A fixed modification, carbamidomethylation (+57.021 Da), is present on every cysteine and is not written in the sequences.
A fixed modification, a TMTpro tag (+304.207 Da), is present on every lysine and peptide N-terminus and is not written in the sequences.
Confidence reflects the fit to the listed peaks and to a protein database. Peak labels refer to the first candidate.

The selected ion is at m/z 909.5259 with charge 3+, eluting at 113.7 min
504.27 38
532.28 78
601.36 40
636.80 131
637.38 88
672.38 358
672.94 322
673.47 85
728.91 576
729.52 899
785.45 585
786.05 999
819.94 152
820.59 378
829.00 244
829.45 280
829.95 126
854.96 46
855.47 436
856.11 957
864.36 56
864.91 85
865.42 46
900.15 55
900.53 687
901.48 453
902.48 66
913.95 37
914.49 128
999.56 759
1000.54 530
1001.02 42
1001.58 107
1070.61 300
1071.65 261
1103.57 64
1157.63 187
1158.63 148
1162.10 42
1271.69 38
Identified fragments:
| m/z | ion |
|---|---|
| 900.53 | y8 |
| 999.56 | y9 +V |
| 1070.61 | y10 +A |
| 1157.63 | y11 +S |
| 532.28 | b2 +QV |
| 636.80 | b10^2 |
| 728.91 | b12^2 +AL |
| 785.45 | b13^2 +L |
| 829.45 | b14^2 +S |
| 864.91 | b15^2 +A |
| 914.49 | b16^2 +V |
| 855.47 | b15-18^2 |
| 819.94 | y16^2 or b14-18^2 |
| 901.48 | y8 iso1 |
| 1000.54 | y9 iso1 |
| 1158.63 | y11 iso1 |
Likeliest peptide: QVPDSSGLLAALLSAVPVTVVETR (confidence 90%)
Mods: only the fixed ones; Molecular formula: C115[13C]7H209N29[15N]2O38; Theoretical neutral mass: 2725.5550 Da; Matched intensity: 51%; Cleavages seen: 7 of 23; Organism: Streptomyces formicae

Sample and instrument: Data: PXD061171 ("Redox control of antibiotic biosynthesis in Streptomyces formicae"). The sample was taken from Streptomyces formicae. Sample details: material: whole-cell biomass; medium: SFM agar; time: 5 days growth. Protease: trypsin. The measurements used Orbitrap Eclipse as the mass spectrometer and CID for fragmentation. Fragments were measured at unit resolution, so match them within 0.5 m/z.